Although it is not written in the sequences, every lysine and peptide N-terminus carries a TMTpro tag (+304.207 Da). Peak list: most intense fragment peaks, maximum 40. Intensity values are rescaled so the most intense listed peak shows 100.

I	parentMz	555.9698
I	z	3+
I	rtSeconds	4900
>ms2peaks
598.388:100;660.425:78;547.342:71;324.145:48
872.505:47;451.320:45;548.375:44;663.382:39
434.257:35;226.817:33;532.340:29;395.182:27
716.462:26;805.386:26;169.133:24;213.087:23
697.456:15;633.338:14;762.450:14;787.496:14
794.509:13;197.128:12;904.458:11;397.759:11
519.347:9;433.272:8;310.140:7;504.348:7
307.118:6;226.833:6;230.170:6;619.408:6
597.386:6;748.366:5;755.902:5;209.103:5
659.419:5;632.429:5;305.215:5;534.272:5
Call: AGVMVVGDVMLDR, 99%
PTMs: only the fixed ones
Formula: C65[13C]7H125N17[15N]2O21S2
Monoisotopic mass: 1664.8914 Da
Error: -2.3 ppm
Matched intensity: 18%
Backbone bonds with an ion: 8 of 12
Neutral mass: 1664.888 Da
Residues whose order the peaks leave open: A1-G2, M10-R13
Ions assigned: intact tag = 305.215 | b2 = 433.272 | a3 = 504.348 | b3 = 532.340 | y4 = 534.272 | y5 = 633.338 | b4 = 663.382 | y6 = 748.366 | b5 = 762.450 | y7 = 805.386 | y8 = 904.458
Probably mixed in: EIIPDPVFK/3 at m/z 556.01, with y1 = 451.320 | b2 = 547.342 | y2 = 598.388 | b3 = 660.425 | y3 = 697.456 | y4 = 794.509 | b5 = 872.505

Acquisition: Enzyme: trypsin. Measurements were performed with Orbitrap Fusion Lumos as the instrument.